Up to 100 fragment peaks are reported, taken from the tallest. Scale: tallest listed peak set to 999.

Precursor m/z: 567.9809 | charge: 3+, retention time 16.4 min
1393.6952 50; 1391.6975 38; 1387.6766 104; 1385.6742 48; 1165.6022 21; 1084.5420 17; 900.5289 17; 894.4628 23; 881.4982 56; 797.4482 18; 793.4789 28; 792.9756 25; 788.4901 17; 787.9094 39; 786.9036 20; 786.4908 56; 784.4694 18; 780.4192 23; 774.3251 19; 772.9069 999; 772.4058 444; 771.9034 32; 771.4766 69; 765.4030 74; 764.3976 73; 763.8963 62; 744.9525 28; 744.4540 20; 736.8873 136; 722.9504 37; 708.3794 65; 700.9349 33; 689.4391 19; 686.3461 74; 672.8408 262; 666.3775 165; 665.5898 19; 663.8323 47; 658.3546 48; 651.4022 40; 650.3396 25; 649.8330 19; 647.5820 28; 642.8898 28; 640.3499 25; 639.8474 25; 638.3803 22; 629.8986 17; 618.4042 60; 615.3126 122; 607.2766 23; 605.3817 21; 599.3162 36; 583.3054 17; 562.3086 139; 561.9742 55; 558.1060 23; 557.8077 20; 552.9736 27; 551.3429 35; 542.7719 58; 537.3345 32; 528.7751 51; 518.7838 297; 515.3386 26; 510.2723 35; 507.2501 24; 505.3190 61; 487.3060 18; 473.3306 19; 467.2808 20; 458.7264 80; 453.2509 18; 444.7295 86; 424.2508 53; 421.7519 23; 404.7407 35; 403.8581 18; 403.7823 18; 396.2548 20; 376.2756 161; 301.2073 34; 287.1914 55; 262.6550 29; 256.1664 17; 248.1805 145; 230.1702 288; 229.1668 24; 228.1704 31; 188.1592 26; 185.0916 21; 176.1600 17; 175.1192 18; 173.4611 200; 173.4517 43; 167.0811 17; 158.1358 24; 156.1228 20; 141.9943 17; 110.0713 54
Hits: not identified
Neutral mass: 1700.921 Da

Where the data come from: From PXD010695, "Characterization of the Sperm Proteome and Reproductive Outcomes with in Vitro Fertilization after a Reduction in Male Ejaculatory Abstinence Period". Sample species: Homo sapiens. enzyme=trypsin. For these measurements the instrument was Orbitrap Fusion and fragmentation was done by HCD.